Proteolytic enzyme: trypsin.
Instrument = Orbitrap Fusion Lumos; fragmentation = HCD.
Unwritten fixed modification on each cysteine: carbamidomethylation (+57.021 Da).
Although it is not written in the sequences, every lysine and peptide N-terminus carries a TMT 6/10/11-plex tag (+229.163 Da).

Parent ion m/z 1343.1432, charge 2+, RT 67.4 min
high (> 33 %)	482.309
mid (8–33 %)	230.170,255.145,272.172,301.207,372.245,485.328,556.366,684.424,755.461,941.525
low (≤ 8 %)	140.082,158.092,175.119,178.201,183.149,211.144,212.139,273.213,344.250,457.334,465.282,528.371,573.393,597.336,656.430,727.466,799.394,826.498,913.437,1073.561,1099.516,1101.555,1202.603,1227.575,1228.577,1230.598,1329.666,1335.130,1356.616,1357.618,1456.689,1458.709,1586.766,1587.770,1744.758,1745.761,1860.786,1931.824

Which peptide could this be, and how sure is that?
AALAQAADCEVEQWNSDDPIPR (99%)

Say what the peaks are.
158.09 is y1-NH3; 175.12 is y1; 183.15 is internal PI-CO; 211.14 is internal PI; 230.17 is tag ion; 255.15 is y2-NH3; 272.17 is y2; 273.21 is a1; 301.21 is b1; 344.25 is a2; 372.25 is b2; 457.33 is a3; 465.28 is y4-NH3; 482.31 is y4; 485.33 is b3; 528.37 is a4; 556.37 is b4; 597.34 is y5; 656.43 is a5; 684.42 is b5; 727.47 is a6; 755.46 is b6; 799.39 is y7; 826.50 is b7; 913.44 is y8; 941.53 is b8; 1073.56 is a9; 1099.52 is y9; 1101.56 is b9; 1202.60 is a10; 1227.58 is y10; 1228.58 is y10 isotope; 1230.60 is b10; 1329.67 is b11; 1356.62 is y11; 1357.62 is y11 isotope; 1458.71 is b12; 1586.77 is b13; 1587.77 is b13 isotope; 1744.76 is y14